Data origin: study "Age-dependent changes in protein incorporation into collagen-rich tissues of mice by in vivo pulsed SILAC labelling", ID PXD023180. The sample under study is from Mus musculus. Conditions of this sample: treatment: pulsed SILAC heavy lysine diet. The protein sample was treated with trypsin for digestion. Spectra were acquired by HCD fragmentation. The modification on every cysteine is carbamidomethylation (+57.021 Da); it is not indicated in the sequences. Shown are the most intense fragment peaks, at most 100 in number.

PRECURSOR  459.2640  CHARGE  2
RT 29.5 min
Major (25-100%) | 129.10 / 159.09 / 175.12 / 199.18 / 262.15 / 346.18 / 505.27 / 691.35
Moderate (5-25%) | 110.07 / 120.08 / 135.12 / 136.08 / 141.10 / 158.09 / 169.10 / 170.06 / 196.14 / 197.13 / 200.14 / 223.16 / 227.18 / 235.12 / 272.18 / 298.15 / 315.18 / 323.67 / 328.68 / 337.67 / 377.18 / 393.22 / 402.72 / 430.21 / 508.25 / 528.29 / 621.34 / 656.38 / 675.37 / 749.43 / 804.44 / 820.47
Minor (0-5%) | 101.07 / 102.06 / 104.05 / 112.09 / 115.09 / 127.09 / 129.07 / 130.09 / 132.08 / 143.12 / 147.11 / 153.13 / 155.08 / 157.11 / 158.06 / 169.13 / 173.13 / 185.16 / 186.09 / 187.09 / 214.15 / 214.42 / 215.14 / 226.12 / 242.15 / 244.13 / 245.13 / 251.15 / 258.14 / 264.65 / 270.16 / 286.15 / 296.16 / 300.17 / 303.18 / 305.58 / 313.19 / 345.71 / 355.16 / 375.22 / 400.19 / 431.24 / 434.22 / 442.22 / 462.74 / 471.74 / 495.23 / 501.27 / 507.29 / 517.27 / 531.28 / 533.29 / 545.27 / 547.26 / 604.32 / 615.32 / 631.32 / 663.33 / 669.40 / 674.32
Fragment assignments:
y2	262.15
y5	691.35
a2	199.18
immonium W	159.09
y4	505.27
y1	175.12
y5++	346.18
y3	377.18
y6++	402.72
b2	227.18
y6	804.44
y5-NH3++	337.67
WKD internal	430.21
LW-CO internal	272.18
WK internal	315.18
b5	656.38
y1-NH3	158.09
y5-NH3	674.32
LW internal	300.17
immonium R-NH3	112.09
KD internal	244.13
y2-NH3	245.13
y1-H2O	157.11
Proposed peptides:
* LLWKDSR: near certain, 99%
Mods: none; Molecular formula: C42H68N12O11; Calculated mass: 916.5131 Da; Share of listed intensity explained: 58%; Cleavages seen: 6 of 6; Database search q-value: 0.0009; Protein match: Thrombospondin-4 (Thbs4, Q9Z1T2); Protein positions: 867-873; Taxon: Mus musculus; Stretches of unproven order: none